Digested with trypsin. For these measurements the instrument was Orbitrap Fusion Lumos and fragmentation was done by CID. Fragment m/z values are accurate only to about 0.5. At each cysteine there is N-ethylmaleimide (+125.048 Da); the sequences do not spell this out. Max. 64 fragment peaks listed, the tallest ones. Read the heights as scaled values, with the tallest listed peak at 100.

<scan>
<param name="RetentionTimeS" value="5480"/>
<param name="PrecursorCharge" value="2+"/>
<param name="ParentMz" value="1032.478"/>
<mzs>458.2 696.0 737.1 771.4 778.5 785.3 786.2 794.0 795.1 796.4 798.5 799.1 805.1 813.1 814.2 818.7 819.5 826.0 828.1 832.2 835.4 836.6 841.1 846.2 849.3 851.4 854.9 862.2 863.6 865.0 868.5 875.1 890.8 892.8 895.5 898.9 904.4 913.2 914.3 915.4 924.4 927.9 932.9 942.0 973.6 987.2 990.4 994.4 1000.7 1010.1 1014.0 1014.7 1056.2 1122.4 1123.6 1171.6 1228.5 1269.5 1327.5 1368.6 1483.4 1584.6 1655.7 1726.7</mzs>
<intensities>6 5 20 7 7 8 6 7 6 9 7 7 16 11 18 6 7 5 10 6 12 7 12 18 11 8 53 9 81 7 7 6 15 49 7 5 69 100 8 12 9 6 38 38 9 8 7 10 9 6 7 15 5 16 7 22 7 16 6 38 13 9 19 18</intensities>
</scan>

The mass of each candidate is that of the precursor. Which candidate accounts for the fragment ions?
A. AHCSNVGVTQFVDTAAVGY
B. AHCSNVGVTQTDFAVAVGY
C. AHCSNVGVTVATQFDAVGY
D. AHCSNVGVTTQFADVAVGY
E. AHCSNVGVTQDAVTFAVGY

Answer: A
Matched b and y ions per candidate: 18 for A, 14 for B, 12 for C, 13 for D and 12 for E.

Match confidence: 0.99
Assigned peaks:
| m/z | ion |
|---|---|
| 696.0 | y7 |
| 737.1 | b6 |
| 863.6 | b16(2+) |
| 904.4 | b17-H2O(2+) |
| 913.2 | b17(2+) |
| 924.4 | y9-H2O |
| 932.9 | b18-H2O(2+) |
| 942.0 | b18(2+) or y9 |
| 994.4 | b9 |
| 1122.4 | b10 |
| 1171.6 | y11 |
| 1269.5 | b11 |
| 1327.5 | y13 |
| 1368.6 | b12 |
| 1483.4 | b13 |
| 1584.6 | b14 |
| 1655.7 | b15 |
| 1726.7 | b16 |